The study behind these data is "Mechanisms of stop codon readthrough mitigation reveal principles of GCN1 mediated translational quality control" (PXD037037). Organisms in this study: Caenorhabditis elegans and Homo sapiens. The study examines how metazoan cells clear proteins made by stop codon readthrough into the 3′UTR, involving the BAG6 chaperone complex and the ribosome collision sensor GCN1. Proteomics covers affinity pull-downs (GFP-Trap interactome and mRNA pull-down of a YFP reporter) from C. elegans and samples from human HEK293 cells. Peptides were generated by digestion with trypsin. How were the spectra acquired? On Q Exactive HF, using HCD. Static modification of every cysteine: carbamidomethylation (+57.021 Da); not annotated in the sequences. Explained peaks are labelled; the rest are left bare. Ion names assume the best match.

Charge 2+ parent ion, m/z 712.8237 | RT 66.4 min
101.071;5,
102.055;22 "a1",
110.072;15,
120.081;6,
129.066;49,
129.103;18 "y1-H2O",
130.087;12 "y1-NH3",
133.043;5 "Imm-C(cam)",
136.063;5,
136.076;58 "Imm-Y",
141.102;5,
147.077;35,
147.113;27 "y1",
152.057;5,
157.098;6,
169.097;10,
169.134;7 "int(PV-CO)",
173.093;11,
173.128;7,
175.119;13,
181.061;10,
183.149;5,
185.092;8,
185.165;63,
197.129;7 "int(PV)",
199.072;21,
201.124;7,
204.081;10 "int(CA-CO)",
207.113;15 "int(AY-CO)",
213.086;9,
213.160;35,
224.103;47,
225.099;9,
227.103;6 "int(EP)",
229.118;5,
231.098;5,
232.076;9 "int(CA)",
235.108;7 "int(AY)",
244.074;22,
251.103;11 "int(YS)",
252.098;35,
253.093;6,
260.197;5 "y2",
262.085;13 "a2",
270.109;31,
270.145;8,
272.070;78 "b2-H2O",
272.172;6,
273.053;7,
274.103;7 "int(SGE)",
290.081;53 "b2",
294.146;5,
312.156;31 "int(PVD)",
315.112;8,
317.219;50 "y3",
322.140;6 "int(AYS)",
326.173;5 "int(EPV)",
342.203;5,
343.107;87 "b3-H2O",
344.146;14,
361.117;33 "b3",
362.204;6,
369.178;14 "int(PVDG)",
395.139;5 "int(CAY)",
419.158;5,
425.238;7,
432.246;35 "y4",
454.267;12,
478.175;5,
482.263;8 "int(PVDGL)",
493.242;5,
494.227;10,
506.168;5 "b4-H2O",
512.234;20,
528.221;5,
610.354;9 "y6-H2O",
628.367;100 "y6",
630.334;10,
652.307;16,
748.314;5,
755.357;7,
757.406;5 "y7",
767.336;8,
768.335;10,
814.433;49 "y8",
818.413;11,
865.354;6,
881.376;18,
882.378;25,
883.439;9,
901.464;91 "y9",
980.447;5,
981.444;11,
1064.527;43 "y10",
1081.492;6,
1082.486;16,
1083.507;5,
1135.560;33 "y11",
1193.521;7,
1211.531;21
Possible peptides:
* ECAYSGEPVDGLK, high, 99%
Mods: only the fixed ones
Calculated monoisotopic mass: 1423.6289 Da
Matched intensity: 55%
Organism: Caenorhabditis elegans
Precursor neutral mass: 1423.633 Da
Residues the ladder does not order: E1-C2, P8-V9